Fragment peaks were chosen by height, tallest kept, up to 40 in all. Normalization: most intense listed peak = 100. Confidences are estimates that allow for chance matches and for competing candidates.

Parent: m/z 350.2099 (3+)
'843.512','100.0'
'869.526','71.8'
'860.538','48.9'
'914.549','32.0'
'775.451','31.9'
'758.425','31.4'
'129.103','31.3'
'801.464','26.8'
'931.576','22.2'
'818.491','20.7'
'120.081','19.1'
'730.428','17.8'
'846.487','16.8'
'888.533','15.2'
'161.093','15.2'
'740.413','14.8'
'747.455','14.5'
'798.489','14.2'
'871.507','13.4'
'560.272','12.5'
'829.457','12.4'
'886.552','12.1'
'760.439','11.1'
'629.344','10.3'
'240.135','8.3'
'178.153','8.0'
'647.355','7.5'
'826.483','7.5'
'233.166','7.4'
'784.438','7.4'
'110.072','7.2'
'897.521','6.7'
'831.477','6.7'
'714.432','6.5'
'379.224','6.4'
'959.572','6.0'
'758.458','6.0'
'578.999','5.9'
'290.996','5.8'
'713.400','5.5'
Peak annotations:
y2 +AA: 161.093
b6: 775.451
b7 +I: 888.533
b8 +A: 959.572
b2-H2O: 240.135
b6-NH3: 758.425
b6-H2O 2+: 379.224
b7-NH3: 871.507
a6: 747.455
a7: 860.538
a8: 931.576
Imm-F: 120.081
Leading candidate: KEKNKFIAA (90%)
Error: +0.2 ppm
Bonds covered: 3 of 8
Source protein: Receptor-type tyrosine-protein phosphatase epsilon (PTPRE, P23469)
Protein positions: 199-207
Protein's organism: Homo sapiens
Measured neutral mass: 1047.608 Da
Order not fixed by the main ion series: K1-F6

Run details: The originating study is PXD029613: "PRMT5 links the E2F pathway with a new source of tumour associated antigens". Sample: Homo sapiens. Experimental condition: strain: HCT116; material: colon cancer cells. The analysis was done without digesting the sample with a protease. Analysis was carried out on Orbitrap Fusion Lumos.